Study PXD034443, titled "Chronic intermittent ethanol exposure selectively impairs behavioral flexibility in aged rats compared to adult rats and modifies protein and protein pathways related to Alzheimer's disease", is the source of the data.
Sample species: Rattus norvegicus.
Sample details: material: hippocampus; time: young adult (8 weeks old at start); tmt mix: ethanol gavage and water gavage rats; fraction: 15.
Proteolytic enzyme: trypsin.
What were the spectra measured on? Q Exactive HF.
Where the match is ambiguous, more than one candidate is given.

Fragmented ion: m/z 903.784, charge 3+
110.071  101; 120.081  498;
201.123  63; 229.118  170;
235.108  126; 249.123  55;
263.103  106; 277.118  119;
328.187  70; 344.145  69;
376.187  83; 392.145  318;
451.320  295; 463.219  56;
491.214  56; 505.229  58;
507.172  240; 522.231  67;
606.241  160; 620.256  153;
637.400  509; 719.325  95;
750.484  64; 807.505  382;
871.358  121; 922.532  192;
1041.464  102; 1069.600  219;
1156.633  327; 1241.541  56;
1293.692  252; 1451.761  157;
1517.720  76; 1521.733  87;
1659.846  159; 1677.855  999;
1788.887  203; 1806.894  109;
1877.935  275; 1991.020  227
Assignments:
ion	m/z
immonium H	110.071
immonium F	120.081
a2	201.123
b2	229.118
int(SF)	235.108
int(FE-CO)	249.123
int(DF)	263.103
int(FE)	277.118
int(DVI)	328.187
int(EDV)	344.145
b3	376.187
int(DFE)	392.145
y1	451.320
int(FEDV)	491.214
b4	505.229
int(DFED)	507.172
int(PEGTH)	522.231
b5	620.256
y2	637.400
b6	719.325
y3	750.484
y4	807.505
y5	922.532
y6	1069.600
y7	1156.633
y8	1293.692
y10	1451.761
y12-H2O	1659.846
y12	1677.855
y13-H2O	1788.887
y13	1806.894
y14	1877.935
y15	1991.020
Top candidate: IDFEDVIAEPEGTHSFDGIWK[TMTpro]
P(correct): 99%
Other candidates: none found
Modifications: a TMTpro tag on K21
Calculated mass: 2708.3295 Da
Share of listed intensity explained: 91%
Cleavages seen: 17 of 20
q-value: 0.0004
Species: Rattus norvegicus
Order not shown by the fragments: I1-D2, P10-E11, G12-T13